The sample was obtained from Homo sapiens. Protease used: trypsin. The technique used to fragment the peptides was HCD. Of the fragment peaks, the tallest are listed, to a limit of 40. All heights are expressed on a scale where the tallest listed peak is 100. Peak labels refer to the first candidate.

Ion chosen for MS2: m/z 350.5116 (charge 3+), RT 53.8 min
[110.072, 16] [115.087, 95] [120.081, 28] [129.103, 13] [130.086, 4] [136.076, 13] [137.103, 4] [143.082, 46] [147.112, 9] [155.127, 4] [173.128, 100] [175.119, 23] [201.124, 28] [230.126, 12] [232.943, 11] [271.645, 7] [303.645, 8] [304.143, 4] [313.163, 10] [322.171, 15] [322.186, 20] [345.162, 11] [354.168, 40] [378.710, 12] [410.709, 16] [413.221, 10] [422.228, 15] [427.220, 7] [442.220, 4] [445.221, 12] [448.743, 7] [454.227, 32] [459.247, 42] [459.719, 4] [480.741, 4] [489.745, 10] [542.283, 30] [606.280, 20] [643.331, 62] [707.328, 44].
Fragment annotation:
175.119  y(1)
322.186  y(2)
459.247  y(3)
230.126  y(3)^2+
606.280  y(4)
303.645  y(4)^2+
707.328  y(5)
354.168  y(5)^2+
410.709  y(6)^2+
454.227  y(7)^2+
489.745  y(8)^2+
143.082  b(2)
442.220  y(3)-NH3
542.283  y(4)-CH4SO
271.645  y(4)-CH4SO^2+
643.331  y(5)-CH4SO
322.171  y(5)-CH4SO^2+
345.162  y(5)-H2O^2+
378.710  y(6)-CH4SO^2+
422.228  y(7)-CH4SO^2+
445.221  y(7)-H2O^2+
480.741  y(8)-H2O^2+
115.087  a(2)
173.128  internal SL-CO
201.124  internal SL
110.072  Imm-H
120.081  Imm-F
First choice: AASLTM(+15.99)HFR
ID confidence: 99%
Lower-ranked matches: n/a
Theoretical neutral mass: 1048.5124 Da
Intensity explained: 88%
Cleavages seen: 8 of 8
Source protein: Synemin (SYNM, O15061)
Organism: Homo sapiens
Neutral mass: 1048.513 Da